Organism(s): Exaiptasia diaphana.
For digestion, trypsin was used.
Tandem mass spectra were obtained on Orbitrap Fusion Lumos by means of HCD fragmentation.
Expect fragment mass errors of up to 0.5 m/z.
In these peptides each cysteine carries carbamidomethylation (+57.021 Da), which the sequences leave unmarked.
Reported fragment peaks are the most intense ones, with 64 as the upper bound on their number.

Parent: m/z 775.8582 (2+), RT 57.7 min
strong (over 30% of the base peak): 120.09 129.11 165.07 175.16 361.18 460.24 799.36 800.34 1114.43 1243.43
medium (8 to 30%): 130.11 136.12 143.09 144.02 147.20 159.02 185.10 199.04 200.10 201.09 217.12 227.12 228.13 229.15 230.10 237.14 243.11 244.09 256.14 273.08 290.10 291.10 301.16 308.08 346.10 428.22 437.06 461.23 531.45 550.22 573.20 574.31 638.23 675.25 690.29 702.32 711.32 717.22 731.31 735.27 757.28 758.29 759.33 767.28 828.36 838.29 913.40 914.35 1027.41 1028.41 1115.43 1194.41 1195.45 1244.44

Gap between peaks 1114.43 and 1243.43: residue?
Here the gap is 129.00, a match for glutamate (E) with its residue mass of 129.04.

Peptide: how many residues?
The peptide has 12 residues.

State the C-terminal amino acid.
The residue is arginine (R).

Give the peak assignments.
175.16: y1
361.18: y2
460.24: y3
573.20: y4
702.32: y5
799.36: y6
913.40: y7
1027.41: y8
1114.43: y9
1243.43: y10
308.08: b2
437.06: b3
638.23: b5
290.10: b2-H2O
159.02: Imm-W
461.23: y3 iso1
800.34: y6 iso1
914.35: y7 iso1
1028.41: y8 iso1
1115.43: y9 iso1
1244.44: y10 iso1

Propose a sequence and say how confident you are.
FCESNNPEIVWR (secure, 99%)